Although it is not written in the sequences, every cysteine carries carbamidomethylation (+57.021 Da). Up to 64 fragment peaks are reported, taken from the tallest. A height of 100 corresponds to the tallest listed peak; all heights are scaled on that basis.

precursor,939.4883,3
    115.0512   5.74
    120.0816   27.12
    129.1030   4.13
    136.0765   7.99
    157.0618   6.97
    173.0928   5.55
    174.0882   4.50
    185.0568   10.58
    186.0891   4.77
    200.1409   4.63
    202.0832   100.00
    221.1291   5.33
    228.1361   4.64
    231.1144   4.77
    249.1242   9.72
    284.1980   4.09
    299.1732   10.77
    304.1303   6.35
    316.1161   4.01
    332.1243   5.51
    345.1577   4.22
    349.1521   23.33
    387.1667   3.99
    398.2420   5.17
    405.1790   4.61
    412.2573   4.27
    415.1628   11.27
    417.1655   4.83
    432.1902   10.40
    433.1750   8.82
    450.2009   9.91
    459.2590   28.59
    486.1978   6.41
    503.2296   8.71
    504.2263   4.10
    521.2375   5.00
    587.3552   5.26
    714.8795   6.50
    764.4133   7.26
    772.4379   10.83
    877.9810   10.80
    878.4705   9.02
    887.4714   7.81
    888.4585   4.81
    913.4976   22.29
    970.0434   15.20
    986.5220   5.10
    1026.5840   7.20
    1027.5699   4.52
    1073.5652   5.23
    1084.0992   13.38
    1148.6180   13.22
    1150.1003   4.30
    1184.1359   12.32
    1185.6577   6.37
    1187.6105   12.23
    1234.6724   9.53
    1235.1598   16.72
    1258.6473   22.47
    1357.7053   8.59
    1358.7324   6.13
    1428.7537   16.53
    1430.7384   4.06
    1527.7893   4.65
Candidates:
  SNFTAEDLLANLVAVANSVDANKPSGAK: very high, 99%
Elemental formula: C121H198N34O43 | Precursor mass error: +2.8 ppm | Share of listed intensity explained: 81% | Measured neutral mass: 2815.443 Da
Matched peaks:
mz,ion
120.0816,imm F
129.1030,y1-18
173.0928,y4-17^2
174.0882,a2
185.0568,b2-17
186.0891,int AN
200.1409,y2-18
202.0832,b2
221.1291,y5-18^2
228.1361,int NL
231.1144,int FT-18
249.1242,int FT
284.1980,int LVA
299.1732,int LAN
316.1161,int AED
332.1243,b3-17
349.1521,b3
398.2420,int ANLV
412.2573,int LLAN
417.1655,int TAED
432.1902,b4-18
433.1750,b4-17
450.2009,b4
459.2590,y5
503.2296,b5-18
521.2375,b5
587.3552,y6
714.8795,y15^2
764.4133,y16^2
772.4379,y8
877.9810,y18^2
887.4714,y9
913.4976,y19^2
970.0434,y20^2
986.5220,y10
1026.5840,y21^2
1073.5652,y11
1084.0992,y22^2
1148.6180,y23^2
1184.1359,y24^2
1187.6105,y12
1234.6724,y25^2
1258.6473,y13
1357.7053,y14
1428.7537,y15

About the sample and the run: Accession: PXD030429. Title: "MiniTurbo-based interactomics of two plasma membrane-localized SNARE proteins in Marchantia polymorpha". Organism: Marchantia polymorpha. Enzymatic digestion was performed using trypsin. Instrument: Q Exactive (fragmentation by HCD).